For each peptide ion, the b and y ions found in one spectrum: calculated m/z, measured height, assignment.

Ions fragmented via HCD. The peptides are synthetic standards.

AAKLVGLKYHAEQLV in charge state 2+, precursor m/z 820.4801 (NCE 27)
[118.086, 32] <y1>
[143.081, 20] <b2>
[231.170, 43] <y2>
[271.176, 192] <b3>
[359.229, 70] <y3>
[384.261, 588] <b4>
[483.329, 458] <b5>
[488.271, 38] <y4>
[540.350, 97] <b6>
[559.309, 22] <y5>
[576.848, 32] <b11(2+)>
[641.369, 136] <b12(2+)>
[653.434, 170] <b7>
[685.396, 35] <y12(2+)>
[696.367, 148] <y6>
[705.399, 806] <b13(2+)>
[749.443, 152] <y13(2+)>
[761.941, 1000] <b14(2+)>
[781.529, 63] <b8>
[784.962, 24] <y14(2+)>
[859.431, 118] <y7>
[944.593, 50] <b9>
[987.526, 125] <y8>
[1081.652, 114] <b10>
[1100.610, 69] <y9>
[1152.689, 84] <b11>
[1157.631, 406] <y10>
[1256.700, 241] <y11>
[1281.731, 136] <b12>
[1369.784, 114] <y12>

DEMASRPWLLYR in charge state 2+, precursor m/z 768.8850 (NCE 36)
[175.119, 679] <y1>
[245.077, 718] <b2>
[338.182, 122] <y2>
[376.117, 258] <b3>
[424.245, 45] <y6(2+)>
[447.154, 77] <b4>
[451.266, 109] <y3>
[502.295, 44] <y7(2+)>
[534.186, 19] <b5>
[545.811, 49] <y8(2+)>
[564.350, 83] <y4>
[581.330, 52] <y9(2+)>
[646.850, 542] <y10(2+)>
[690.288, 206] <b6>
[711.372, 1000] <y11(2+)>
[750.430, 72] <y5>
[847.482, 987] <y6>
[973.420, 144] <b8>
[1086.504, 274] <b9>
[1090.616, 27] <y8>
[1199.588, 196] <b10>
[1362.651, 103] <b11>

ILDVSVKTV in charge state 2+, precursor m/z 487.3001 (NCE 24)
[118.086, 34] <y1>
[219.134, 92] <y2>
[227.175, 655] <b2>
[316.703, 3] <y6(2+)>
[342.202, 316] <b3>
[347.229, 124] <y3>
[374.216, 4] <y7(2+)>
[378.237, 2] <b7(2+)>
[428.761, 28] <b8(2+)>
[430.758, 44] <y8(2+)>
[441.271, 60] <b4>
[446.297, 68] <y4>
[528.303, 21] <b5>
[533.329, 294] <y5>
[627.371, 22] <b6>
[632.398, 170] <y6>
[747.425, 1000] <y7>
[755.466, 18] <b7>
[856.514, 37] <b8>
[860.509, 189] <y8>

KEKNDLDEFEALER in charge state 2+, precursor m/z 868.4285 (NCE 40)
[175.119, 1000] <y1>
[258.145, 154] <b2>
[304.162, 131] <y2>
[386.240, 125] <b3>
[417.246, 149] <y3>
[488.283, 616] <y4>
[615.310, 59] <b5>
[617.325, 193] <y5>
[660.309, 16] <b11(2+)>
[728.394, 33] <b6>
[739.860, 58] <y12(2+)>
[764.394, 465] <y6>
[804.381, 29] <y13(2+)>
[843.421, 34] <b7>
[893.436, 808] <y7>
[972.463, 15] <b8>
[1008.463, 512] <y8>
[1121.547, 472] <y9>
[1236.574, 301] <y10>
[1350.617, 280] <y11>
[1478.712, 26] <y12>

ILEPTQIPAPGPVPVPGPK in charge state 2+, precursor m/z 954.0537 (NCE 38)
[147.113, 19] <y1>
[227.175, 165] <b2>
[244.166, 123] <y2>
[301.187, 86] <y3>
[356.218, 56] <b3>
[398.240, 1000] <y4>
[472.782, 76] <y10(2+)>
[497.308, 19] <y5>
[594.361, 558] <y6>
[682.377, 86] <b6>
[790.482, 93] <y8>
[847.504, 75] <y9>
[944.556, 696] <y10>
[1015.594, 79] <y11>
[1112.646, 830] <y12>
[1225.730, 68] <y13>

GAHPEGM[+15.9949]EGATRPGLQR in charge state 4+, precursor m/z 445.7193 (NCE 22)
[129.066, 13] <b2>
[175.119, 9] <y1>
[266.125, 68] <b3>
[275.124, 7] <b6(2+)>
[285.672, 12] <y5(2+)>
[300.179, 16] <y8(3+)>
[303.178, 8] <y2>
[319.186, 19] <y9(3+)>
[348.642, 250] <b7(2+)>
[363.722, 33] <y6(2+)>
[413.163, 154] <b8(2+)>
[414.246, 210] <y7(2+)>
[430.219, 390] <y12(3+)>
[449.764, 337] <y8(2+)>
[477.193, 7] <b10(2+)>
[478.275, 1000] <y9(2+)>
[492.220, 38] <b5>
[493.233, 13] <b15(3+)>
[505.584, 55] <y14(3+)>
[542.797, 749] <y10(2+)>
[549.242, 200] <b6>
[551.271, 21] <y15(3+)>
[570.336, 18] <y5>
[696.277, 134] <b7>
[825.320, 19] <b8>
[882.341, 12] <b9>

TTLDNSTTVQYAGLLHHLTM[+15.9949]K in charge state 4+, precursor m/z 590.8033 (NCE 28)
[147.113, 56] <y1>
[203.103, 278] <b2>
[294.148, 21] <y2>
[323.173, 21] <y5(2+)>
[379.546, 23] <y10(3+)>
[395.196, 48] <y3>
[431.214, 52] <b4>
[433.901, 57] <y11(3+)>
[448.245, 67] <y7(2+)>
[476.587, 62] <y12(3+)>
[504.787, 25] <y8(2+)>
[508.280, 42] <y4>
[509.610, 44] <y13(3+)>
[533.297, 349] <y9(2+)>
[543.292, 22] <y14(3+)>
[545.257, 32] <b5>
[568.816, 490] <y10(2+)>
[632.289, 58] <b6>
[645.339, 67] <y5>
[650.348, 1000] <y11(2+)>
[714.377, 836] <y12(2+)>
[720.037, 33] <y19(3+)>
[763.911, 299] <y13(2+)>
[782.398, 83] <y6>
[814.435, 298] <y14(2+)>
[834.384, 89] <b8>
[864.959, 68] <y15(2+)>
[895.482, 37] <y7>
[908.475, 37] <y16(2+)>
[965.496, 35] <y17(2+)>
[1023.010, 54] <y18(2+)>
[1061.511, 41] <b10>

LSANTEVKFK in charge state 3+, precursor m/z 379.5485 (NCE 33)
[147.113, 650] <y1>
[201.123, 356] <b2>
[261.176, 48] <y4(2+)>
[294.181, 1000] <y2>
[376.221, 158] <y6(2+)>
[422.276, 718] <y3>
[433.243, 265] <y7(2+)>
[468.761, 250] <y8(2+)>
[512.277, 291] <y9(2+)>
[521.345, 764] <y4>
[650.387, 676] <y5>
[751.435, 977] <y6>
[865.478, 731] <y7>
[936.515, 56] <y8>

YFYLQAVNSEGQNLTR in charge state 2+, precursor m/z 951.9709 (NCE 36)
[175.119, 141] <y1>
[276.167, 78] <y2>
[311.139, 1000] <b2>
[389.251, 54] <y3>
[474.202, 324] <b3>
[503.294, 92] <y4>
[559.283, 36] <y10(2+)>
[587.286, 31] <b4>
[631.352, 26] <y5>
[688.374, 364] <y6>
[715.345, 11] <b5>
[786.382, 22] <b6>
[817.416, 128] <y7>
[904.448, 270] <y8>
[1018.491, 643] <y9>
[1117.560, 459] <y10>
[1188.597, 637] <y11>
[1316.655, 299] <y12>
[1429.739, 122] <y13>
[1592.803, 44] <y14>

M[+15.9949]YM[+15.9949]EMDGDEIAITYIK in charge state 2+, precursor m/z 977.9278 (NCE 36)
[147.113, 445] <y1>
[260.197, 495] <y2>
[311.106, 753] <b2>
[423.260, 383] <y3>
[458.141, 242] <b3>
[524.308, 1000] <y4>
[587.184, 242] <b4>
[708.429, 443] <y6>
[1237.631, 228] <y11>

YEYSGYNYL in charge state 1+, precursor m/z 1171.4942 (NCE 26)
[293.113, 479] <b2>
[295.165, 161] <y2>
[409.208, 220] <y3>
[456.177, 281] <b3>
[543.209, 147] <b4>
[600.230, 561] <b5>
[629.293, 91] <y5>
[716.325, 244] <y6>
[763.293, 640] <b6>
[877.336, 740] <b7>
[879.388, 454] <y7>
[1040.400, 1000] <b8>